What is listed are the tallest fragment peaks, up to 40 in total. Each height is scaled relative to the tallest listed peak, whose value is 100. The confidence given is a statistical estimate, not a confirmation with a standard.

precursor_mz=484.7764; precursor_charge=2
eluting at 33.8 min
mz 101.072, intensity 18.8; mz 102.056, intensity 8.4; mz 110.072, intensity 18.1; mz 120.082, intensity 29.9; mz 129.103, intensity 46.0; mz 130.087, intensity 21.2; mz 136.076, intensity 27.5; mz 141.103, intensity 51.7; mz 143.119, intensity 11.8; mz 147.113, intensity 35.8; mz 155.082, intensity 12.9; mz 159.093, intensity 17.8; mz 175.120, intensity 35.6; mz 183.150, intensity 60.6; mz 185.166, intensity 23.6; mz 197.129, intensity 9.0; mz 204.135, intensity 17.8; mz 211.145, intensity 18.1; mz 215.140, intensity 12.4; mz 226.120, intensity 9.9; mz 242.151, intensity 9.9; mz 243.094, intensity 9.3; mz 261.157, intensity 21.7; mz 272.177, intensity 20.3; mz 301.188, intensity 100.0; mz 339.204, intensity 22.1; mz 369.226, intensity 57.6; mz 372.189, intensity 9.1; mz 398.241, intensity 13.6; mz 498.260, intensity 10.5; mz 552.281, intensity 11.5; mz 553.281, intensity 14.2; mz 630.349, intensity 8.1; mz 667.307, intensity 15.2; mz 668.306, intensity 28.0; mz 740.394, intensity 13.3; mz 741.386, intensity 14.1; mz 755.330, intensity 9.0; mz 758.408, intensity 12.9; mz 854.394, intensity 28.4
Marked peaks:
mz,ion
301.188,y3
183.150,a2
129.103,y1-H2O
147.113,y1
339.204,b3
130.087,y1-NH3
101.072,immonium Q
211.145,b2
204.135,y2
741.386,y7-NH3
740.394,y7-H2O
758.408,y7
630.349,y6
Suggested sequence: PIQLTDPGK, firm, 99%
Monoisotopic mass: 967.5338 Da; Mass error: +4.5 ppm; Matched intensity: 42%; Measured neutral mass: 967.538 Da; Residues the ladder does not order: P1-I2, L4-D6

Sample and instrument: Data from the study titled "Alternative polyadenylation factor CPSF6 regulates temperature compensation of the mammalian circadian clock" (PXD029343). The material is from Homo sapiens. Experimental condition: strain: U-2 OS; material: cells. The protein sample was treated with trypsin for digestion. Mass spectrometer: Q Exactive HF. Fragmentation method: HCD.